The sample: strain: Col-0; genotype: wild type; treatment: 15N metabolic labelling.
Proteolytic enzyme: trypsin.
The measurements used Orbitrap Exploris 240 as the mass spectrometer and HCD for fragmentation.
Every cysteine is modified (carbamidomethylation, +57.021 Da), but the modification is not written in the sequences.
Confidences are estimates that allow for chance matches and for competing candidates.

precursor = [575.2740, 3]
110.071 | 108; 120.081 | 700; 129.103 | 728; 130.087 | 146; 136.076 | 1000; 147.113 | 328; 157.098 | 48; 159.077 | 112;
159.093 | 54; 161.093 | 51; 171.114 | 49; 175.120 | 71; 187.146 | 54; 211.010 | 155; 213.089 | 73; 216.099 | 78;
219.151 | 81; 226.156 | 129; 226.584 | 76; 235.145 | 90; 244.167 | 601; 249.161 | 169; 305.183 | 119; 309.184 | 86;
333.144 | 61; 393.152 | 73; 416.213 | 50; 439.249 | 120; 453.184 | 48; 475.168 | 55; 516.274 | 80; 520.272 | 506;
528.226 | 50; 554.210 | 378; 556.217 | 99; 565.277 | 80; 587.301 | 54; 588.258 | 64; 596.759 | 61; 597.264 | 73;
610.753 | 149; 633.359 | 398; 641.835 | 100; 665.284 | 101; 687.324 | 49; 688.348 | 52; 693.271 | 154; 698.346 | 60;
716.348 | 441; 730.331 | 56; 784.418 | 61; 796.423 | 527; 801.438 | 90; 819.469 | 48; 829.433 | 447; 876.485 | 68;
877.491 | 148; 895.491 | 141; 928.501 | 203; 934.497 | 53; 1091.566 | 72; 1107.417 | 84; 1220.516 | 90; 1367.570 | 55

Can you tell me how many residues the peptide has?
Residue count: 15.

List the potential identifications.
- (pyro)-QGSHYHPDSDLFLPK, 99%

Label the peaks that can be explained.
ion	m/z
imm H	110.07
imm F	120.08
y(1)-H2O	129.10
y(1)-NH3	130.09
imm Y	136.08
y(1)	147.11
int PD	213.09
y(2)-H2O	226.16
y(2)	244.17
b(4)	393.15
b(8)^2+	453.18
y(9)^2+	516.27
b(10)^2+	554.21
b(5)	556.22
b(11)^2+	610.75
a(6)	665.28
b(6)	693.27
y(7)	819.47
y(8)	934.50
b(10)	1107.42
b(11)	1220.52
b(12)	1367.57
Likely also present: KLTDEEIVYISQSAK (3+, m/z 575.31): y(3) 305.18, y(5) 520.27, b(5) 587.30, y(6) 633.36, b(6) 716.35, y(7) 796.42, b(7) 829.43, y(8) 895.49, b(8) 928.50, b(9) 1091.57